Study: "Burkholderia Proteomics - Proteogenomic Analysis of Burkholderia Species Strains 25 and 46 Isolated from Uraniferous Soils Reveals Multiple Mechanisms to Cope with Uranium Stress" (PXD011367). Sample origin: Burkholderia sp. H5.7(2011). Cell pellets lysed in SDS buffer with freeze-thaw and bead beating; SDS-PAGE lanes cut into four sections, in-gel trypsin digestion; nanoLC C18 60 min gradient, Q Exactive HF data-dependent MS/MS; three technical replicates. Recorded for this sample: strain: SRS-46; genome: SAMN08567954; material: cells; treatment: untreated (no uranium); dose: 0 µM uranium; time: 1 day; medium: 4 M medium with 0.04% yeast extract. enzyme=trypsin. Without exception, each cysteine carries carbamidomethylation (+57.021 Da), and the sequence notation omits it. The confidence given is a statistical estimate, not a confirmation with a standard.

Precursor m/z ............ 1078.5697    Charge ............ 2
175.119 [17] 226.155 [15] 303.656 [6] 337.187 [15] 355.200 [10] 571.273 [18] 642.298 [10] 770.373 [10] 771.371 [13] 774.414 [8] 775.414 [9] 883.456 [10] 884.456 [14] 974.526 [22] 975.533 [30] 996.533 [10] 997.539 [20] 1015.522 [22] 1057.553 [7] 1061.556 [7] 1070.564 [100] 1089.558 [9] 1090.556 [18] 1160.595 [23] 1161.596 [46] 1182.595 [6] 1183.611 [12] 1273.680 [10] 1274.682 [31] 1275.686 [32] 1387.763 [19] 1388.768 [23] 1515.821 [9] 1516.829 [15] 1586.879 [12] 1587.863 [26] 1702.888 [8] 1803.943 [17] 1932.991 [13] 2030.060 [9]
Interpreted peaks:
m/z 175.119: y1
m/z 774.414: y6
m/z 974.526: y8
m/z 1089.558: y9
m/z 1160.595: y10
m/z 1273.680: y11
m/z 226.155: b2
m/z 355.200: b3
m/z 571.273: b5
m/z 770.373: b7
m/z 883.456: b8
m/z 996.533: b9
m/z 1182.595: b11
m/z 337.187: b3-H2O
Candidates:
* KPETDAQLIADSITQQLER (98%)
Elemental formula: C91H154N26O34; Monoisotopic mass: 2155.1121 Da; Precursor mass error: +5.9 ppm; Bond coverage: 10 of 18; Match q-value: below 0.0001; Precursor neutral mass: 2155.125 Da